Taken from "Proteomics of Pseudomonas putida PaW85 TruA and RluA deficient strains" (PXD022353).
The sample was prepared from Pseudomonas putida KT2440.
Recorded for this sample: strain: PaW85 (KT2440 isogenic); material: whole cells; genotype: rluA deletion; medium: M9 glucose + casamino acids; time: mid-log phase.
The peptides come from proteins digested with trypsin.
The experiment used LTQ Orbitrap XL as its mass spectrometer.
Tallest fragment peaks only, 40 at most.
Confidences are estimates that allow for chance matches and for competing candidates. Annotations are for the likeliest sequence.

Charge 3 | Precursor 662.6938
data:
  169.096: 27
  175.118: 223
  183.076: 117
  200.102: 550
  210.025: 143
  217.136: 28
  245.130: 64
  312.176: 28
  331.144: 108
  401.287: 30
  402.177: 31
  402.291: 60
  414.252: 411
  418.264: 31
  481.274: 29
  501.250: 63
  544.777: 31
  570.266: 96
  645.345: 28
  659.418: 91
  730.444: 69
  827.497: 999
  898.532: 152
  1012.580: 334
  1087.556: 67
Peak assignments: 418.26 (y4), 659.42 (y6), 730.44 (y7), 827.50 (y8), 414.25 (y8^2), 898.53 (y9), 1012.58 (y10), 200.10 (b2), 331.14 (b3), 402.18 (b4), 501.25 (b5), 183.08 (b2-NH3), 570.27 (b6-H2O), 169.10 (int AP), 481.27 (int PALQA)
Putative IDs:
#1 AQMAVSVTSVNAPALQALSK (confidence 0.99)
Chemical formula: C85H148N24O28S
Monoisotopic mass: 1985.0616 Da
Precursor error: -1.0 ppm
Bond coverage: 10 of 19
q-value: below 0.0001
From protein: DUF945 domain-containing protein (PP_1230, Q88NH9)
Location: 298-317
Residues the ladder does not order: A1-Q2, S6-V10, L15-Q16, A17-K20